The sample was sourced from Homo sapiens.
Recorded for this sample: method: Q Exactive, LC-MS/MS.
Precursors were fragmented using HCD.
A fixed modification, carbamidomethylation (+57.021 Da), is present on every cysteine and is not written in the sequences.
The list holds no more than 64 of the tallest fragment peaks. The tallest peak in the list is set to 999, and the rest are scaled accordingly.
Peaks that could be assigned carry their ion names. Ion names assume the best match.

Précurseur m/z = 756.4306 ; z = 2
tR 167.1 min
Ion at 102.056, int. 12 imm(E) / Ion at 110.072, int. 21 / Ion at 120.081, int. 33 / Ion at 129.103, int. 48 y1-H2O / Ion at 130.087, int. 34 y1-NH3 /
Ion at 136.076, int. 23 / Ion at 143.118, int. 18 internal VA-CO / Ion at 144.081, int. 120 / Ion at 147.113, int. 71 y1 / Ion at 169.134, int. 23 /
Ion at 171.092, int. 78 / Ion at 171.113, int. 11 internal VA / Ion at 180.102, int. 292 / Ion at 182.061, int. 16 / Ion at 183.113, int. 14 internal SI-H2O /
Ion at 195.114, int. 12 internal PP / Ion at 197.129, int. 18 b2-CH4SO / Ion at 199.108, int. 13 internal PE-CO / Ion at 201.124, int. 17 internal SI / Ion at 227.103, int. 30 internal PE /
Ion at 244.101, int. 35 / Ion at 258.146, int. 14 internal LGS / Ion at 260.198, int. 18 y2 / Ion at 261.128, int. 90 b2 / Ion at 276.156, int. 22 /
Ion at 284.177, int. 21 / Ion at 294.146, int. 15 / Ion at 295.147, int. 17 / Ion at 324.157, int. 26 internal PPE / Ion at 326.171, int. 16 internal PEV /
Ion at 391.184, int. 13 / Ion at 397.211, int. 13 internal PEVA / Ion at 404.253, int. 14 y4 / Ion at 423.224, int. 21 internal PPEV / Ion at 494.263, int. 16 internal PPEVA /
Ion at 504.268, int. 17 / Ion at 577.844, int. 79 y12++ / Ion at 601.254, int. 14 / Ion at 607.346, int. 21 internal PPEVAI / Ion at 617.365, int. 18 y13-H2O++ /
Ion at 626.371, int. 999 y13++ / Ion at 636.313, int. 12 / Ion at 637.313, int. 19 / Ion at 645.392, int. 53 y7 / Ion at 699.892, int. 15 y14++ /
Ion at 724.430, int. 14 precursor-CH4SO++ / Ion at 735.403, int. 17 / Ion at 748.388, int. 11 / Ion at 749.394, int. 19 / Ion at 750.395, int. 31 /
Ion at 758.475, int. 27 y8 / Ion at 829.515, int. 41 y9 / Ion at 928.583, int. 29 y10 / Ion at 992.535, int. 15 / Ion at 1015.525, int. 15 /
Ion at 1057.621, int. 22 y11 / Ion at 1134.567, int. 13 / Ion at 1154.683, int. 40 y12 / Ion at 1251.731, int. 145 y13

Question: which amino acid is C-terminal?
K, lysine.

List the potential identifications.
IM[+15.9949]PPEVAIGALGSIK
Confidence: 99%

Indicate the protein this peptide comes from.
Lipoamide acyltransferase component of branched-chain alpha-keto acid dehydrogenase complex, mitochondrial (DBT, P11182), residues 413 to 427.

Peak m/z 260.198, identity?
m/z 260.198 is assigned as y2, that is, the last 2 residues (IK), charge 1+.

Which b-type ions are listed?
b2.